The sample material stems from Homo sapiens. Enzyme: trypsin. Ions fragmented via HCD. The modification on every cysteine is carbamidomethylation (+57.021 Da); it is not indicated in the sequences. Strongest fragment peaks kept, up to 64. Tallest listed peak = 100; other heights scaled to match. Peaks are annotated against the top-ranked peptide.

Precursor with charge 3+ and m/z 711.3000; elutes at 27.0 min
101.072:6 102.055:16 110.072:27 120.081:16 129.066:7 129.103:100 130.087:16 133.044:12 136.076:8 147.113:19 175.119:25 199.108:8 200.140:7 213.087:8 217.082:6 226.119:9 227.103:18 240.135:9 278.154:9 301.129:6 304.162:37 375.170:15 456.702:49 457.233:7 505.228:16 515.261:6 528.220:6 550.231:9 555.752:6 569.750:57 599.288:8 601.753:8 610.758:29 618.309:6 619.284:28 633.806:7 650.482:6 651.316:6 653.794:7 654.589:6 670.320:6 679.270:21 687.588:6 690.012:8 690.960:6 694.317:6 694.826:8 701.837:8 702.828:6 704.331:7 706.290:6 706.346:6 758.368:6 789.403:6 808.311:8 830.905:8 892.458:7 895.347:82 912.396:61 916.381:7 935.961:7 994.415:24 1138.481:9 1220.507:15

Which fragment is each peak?
175.119 y1 +R; 304.162 y2 +E; 550.231 y4 +MD; 679.270 y5 +E; 808.311 y6 +E; 895.347 y7 +S; 994.415 y8 +V; 1220.507 y10 +PE; 610.758 y10(2+); 301.129 b2 +YH; 457.233 b3 +R; 912.396 b7; 456.702 b7(2+); 505.228 b8(2+) +P; 1138.481 b9 +E; 569.750 b9(2+); 619.284 b10(2+) +V; 601.753 y10-18(2+); 653.794 b11-18(2+); 199.108 int(PE-28); 213.087 int(PD); 217.082 int(SE); 227.103 int(PE); 101.072 immonium Q; 102.055 immonium E; 110.072 immonium H; 136.076 immonium Y

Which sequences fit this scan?
1) YHRPDQDPEVSEEMDER 90%

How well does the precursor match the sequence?
Taking 711.3044 as the calculated m/z, the error equals -6.1 ppm.

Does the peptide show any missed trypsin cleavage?
Missed sites: 0.

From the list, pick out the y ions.
y1, y2, y4, y5, y6, y7, y8 and y10.